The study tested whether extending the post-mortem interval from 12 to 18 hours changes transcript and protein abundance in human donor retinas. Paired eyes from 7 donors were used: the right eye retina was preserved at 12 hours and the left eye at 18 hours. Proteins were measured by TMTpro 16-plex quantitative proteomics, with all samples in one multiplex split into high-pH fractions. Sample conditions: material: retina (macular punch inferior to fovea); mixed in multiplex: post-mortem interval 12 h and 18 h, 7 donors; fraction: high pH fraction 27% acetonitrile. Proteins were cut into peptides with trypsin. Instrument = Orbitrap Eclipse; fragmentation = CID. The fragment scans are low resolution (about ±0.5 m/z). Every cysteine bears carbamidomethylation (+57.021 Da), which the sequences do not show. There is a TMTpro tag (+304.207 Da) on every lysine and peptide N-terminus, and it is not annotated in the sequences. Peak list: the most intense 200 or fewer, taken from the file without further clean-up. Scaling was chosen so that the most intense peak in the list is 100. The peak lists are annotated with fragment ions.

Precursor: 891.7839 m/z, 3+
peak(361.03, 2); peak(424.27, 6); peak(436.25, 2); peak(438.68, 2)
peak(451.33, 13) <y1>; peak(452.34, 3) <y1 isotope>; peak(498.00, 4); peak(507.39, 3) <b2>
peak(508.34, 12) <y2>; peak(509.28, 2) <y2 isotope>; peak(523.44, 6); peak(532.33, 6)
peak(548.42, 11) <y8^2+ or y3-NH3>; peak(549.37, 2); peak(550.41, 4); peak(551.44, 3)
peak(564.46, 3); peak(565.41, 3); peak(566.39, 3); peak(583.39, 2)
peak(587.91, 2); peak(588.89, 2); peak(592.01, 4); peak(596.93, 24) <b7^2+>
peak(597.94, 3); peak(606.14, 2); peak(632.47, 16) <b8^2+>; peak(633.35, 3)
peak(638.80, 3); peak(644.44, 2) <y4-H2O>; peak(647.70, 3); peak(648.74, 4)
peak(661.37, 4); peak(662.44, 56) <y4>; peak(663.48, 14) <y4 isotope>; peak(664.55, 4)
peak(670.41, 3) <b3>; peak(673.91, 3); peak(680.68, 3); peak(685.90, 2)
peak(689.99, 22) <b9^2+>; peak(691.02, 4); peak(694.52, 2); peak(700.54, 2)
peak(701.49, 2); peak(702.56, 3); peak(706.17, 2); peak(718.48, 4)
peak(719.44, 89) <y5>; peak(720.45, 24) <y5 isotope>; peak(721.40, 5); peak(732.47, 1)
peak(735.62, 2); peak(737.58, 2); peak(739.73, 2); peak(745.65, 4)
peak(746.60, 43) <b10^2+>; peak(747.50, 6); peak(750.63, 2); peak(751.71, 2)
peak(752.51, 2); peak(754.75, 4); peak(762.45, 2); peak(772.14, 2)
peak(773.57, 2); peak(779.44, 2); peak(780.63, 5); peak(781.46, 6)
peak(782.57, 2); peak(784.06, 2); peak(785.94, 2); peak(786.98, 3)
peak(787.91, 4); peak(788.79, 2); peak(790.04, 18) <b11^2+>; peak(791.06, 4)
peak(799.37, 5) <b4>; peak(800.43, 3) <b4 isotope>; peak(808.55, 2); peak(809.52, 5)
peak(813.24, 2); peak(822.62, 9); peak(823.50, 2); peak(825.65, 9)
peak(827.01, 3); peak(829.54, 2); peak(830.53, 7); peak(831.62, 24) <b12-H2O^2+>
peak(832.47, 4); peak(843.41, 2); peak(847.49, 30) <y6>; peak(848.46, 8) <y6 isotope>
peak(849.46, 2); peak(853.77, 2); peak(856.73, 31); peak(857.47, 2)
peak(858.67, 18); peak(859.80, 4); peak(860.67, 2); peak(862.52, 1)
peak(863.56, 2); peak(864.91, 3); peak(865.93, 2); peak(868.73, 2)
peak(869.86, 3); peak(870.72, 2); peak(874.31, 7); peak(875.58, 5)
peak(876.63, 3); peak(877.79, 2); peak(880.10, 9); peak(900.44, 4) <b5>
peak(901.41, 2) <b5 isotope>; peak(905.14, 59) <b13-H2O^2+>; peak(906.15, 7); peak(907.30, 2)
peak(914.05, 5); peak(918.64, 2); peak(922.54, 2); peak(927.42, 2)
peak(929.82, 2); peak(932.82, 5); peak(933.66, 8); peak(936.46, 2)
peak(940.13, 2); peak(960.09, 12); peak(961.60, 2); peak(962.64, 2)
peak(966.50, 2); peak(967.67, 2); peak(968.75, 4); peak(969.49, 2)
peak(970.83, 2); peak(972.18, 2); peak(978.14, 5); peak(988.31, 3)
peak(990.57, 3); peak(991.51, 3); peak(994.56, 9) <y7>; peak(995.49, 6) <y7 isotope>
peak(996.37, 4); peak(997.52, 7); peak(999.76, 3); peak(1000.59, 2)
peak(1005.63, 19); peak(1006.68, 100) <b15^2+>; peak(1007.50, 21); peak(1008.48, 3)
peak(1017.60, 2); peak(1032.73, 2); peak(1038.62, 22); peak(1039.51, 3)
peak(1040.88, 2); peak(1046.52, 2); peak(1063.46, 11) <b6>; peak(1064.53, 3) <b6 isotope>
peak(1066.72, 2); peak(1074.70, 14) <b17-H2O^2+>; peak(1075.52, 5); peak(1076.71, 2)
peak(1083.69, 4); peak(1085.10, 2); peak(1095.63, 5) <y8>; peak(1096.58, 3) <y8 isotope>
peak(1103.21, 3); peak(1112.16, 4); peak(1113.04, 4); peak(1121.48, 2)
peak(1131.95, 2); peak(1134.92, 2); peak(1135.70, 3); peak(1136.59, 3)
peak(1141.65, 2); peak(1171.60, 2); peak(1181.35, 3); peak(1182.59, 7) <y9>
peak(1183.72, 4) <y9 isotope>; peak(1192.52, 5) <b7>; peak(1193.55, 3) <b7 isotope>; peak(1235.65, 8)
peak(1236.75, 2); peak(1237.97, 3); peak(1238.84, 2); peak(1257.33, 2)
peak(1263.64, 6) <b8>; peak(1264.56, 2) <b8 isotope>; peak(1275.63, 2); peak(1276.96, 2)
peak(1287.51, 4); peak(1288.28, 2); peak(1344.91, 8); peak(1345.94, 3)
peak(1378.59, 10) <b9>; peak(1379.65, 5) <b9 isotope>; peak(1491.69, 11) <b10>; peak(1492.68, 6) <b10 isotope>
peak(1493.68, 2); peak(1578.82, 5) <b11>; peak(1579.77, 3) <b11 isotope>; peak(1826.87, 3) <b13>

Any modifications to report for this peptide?
No, nothing to report.

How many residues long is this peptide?
A total of 19 residues.

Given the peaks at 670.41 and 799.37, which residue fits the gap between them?
Difference 128.96, in line with glutamate (E) (residue mass 129.04).

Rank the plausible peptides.
MAYETYEADLSTFQGPGGK
Estimated probability: 99%
Alternatives: none